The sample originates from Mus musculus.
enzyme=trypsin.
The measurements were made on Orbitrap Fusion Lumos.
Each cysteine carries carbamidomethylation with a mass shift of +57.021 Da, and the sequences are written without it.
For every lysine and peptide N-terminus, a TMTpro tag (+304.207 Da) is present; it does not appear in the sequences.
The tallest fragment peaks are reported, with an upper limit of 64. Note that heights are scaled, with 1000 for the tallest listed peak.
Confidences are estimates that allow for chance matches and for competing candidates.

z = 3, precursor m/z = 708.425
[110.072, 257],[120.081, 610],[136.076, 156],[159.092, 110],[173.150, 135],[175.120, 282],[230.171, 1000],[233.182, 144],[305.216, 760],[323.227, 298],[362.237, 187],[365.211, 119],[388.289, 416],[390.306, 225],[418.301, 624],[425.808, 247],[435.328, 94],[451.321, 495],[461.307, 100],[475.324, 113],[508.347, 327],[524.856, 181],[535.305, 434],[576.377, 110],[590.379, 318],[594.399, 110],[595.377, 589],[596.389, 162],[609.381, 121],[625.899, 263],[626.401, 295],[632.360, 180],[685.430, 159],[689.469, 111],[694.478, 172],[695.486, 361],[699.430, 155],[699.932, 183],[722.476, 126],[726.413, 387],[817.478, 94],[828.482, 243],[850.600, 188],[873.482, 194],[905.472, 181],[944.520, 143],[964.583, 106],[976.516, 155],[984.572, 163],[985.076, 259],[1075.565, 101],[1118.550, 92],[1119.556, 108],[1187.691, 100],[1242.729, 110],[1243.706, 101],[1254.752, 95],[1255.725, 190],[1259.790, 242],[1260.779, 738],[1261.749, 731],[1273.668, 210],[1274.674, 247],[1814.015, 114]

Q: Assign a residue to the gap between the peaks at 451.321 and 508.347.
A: Observed 57.026, residue mass 57.021, matched to glycine (G).

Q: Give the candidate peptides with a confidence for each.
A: LKPTMAFMSGK
How sure: almost certain

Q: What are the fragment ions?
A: 120.081 [immonium F] | 305.216 [cleaved tag] | 390.306 [a1] | 418.301 [b1] | 425.808 [b2++] | 451.321 [y1] | 508.347 [y2] | 524.856 [b4++] | 590.379 [b5++] | 595.377 [y3] | 625.899 [b6++] | 626.401 [b6++ isotope] | 699.430 [b7++] | 699.932 [b7++ isotope] | 726.413 [y4] | 850.600 [b2] | 873.482 [y5] | 944.520 [y6] | 1075.565 [y7] | 1273.668 [y9] | 1274.674 [y9 isotope]

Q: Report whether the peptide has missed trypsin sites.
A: No site was missed.

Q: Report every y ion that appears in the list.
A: y1, y2, y3, y4, y5, y6, y7 and y9.

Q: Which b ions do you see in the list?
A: b1, b2, b4, b5, b6 and b7.